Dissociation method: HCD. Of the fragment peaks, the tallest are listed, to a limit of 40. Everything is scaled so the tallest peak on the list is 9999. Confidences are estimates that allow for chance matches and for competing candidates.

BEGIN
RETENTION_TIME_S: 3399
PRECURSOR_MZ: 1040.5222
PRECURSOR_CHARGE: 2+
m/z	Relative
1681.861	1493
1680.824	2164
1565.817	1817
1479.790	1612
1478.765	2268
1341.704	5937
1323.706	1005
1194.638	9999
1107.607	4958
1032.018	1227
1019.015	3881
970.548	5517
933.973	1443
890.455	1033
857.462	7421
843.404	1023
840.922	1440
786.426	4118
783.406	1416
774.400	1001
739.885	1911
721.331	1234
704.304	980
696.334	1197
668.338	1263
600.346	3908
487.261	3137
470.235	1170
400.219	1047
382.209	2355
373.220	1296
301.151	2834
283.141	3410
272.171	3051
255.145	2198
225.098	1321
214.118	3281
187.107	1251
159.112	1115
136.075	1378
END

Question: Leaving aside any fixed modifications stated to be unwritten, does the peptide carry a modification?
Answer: Yes, record carbamylation on the N-terminus.

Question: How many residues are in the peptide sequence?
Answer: Residues: 18.

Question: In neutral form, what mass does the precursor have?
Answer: First m/z − 1.00728, then × 2: 2079.030 Da.

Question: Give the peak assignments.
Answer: y2 = 272.171 | y3 = 373.220 | y4 = 487.261 | y5 = 600.346 | y6 = 786.426 | y7 = 857.462 | y8 = 970.548 | y9 = 1107.607 | y10 = 1194.638 | y11 = 1341.704 | y12 = 1478.765 | y12²⁺ = 739.885 | y13²⁺ = 783.406 | y14 = 1680.824 | y14²⁺ = 840.922 | y15²⁺ = 890.455 | y16²⁺ = 933.973 | b2 = 214.118 | b3 = 301.151 | b4 = 400.219 | y2-NH3 = 255.145 | y4-NH3 = 470.235 | y11-H2O = 1323.706 | y13-H2O²⁺ = 774.400 | b3-H2O = 283.141 | b4-H2O = 382.209 | b7-H2O = 721.331 | precursor-NH3²⁺ = 1032.018 | int. VS-CO = 159.112 | int. VS = 187.107 | int. SH = 225.098

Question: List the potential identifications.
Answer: {"(carb)-AVSVDSHFSHLAWINTPR": "99%"}

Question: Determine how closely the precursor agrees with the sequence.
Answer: The theoretical value, m/z 1040.5216, yields a relative error of +0.6 ppm.